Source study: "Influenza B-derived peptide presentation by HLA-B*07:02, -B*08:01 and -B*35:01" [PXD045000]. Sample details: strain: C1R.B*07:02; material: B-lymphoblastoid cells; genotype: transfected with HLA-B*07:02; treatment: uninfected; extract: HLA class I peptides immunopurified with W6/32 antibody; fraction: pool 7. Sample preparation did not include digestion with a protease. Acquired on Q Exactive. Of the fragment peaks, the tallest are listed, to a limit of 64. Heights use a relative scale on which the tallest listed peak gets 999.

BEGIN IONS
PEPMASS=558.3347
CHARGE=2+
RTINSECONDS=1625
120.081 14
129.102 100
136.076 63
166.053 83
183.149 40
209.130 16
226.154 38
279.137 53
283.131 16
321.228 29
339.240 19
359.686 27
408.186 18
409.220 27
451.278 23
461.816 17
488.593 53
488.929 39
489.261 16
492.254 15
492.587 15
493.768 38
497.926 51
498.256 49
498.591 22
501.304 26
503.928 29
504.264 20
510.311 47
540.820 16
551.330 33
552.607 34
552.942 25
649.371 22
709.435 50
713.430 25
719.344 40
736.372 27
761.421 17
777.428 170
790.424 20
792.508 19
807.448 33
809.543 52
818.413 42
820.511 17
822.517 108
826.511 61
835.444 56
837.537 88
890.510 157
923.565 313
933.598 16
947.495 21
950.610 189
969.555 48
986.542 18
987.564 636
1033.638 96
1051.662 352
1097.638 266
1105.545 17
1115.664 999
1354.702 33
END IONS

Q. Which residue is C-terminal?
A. Residue: methionine (M).

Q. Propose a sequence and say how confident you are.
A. KPIQRTILM(+15.99) (near certain)

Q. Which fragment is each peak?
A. y1 at 166.05, y2 at 279.14, y5 at 649.37, y6 at 777.43, y7 at 890.51, y8 at 987.56, b2 at 226.15, b3 at 339.24, b7 at 837.54, b8 at 950.61, y6-CH4SO at 713.43, y7-CH4SO at 826.51, y8-CH4SO at 923.57, y8-H2O at 969.56, b2-NH3 at 209.13, b3-H2O at 321.23, b7-NH3 at 820.51, b8-NH3 at 933.60, parent at 1115.66, int(PIQRTI) at 709.44

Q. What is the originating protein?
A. Elongation factor 2 (EEF2, P13639), residues 445 to 453.

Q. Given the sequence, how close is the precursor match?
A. theoretical_mz=558.3339; error=+1.4 ppm.

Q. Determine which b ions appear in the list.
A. b2, b3, b7 and b8.